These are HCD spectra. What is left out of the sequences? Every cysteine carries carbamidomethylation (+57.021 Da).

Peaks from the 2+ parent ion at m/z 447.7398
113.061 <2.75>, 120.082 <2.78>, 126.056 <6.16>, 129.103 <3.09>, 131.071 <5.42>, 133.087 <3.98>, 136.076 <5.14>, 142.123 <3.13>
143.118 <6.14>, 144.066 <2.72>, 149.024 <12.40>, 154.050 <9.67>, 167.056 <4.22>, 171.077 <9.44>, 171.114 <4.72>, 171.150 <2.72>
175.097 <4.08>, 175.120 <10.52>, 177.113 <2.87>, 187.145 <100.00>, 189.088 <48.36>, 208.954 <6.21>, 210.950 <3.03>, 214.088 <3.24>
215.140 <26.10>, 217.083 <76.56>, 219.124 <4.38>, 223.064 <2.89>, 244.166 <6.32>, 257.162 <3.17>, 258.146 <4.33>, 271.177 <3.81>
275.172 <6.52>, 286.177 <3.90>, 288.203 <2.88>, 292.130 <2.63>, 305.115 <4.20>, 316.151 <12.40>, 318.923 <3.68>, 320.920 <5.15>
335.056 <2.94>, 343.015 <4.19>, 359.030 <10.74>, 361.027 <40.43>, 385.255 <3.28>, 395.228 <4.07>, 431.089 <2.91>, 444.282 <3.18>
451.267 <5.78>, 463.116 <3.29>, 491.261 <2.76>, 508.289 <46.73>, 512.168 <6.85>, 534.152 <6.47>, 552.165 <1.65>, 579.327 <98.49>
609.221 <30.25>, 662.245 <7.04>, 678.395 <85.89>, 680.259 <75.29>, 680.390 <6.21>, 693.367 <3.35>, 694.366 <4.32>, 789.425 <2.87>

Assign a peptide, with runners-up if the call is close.
SEVAGYIR
Reliability: 99%

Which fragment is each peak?
Imm-Y 136.076
int. VA-CO 143.118
int. VA 171.114
y(1) 175.120
a(2) 189.088
b(2) 217.083
y(2)-NH3 271.177
y(2) 288.203
int. AGY 292.130
b(3) 316.151
y(3) 451.267
y(4)-NH3 491.261
y(4) 508.289
y(5) 579.327
y(6) 678.395
y(7)-H2O 789.425

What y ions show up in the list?
y1, y2, y3, y4, y5 and y6.

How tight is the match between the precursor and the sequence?
Taking 447.7376 as the calculated m/z, the error equals +4.9 ppm.

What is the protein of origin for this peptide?
Probable serine carboxypeptidase CPVL (CPVL, Q9H3G5), residues 426 to 433.

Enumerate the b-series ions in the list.
b2 and b3.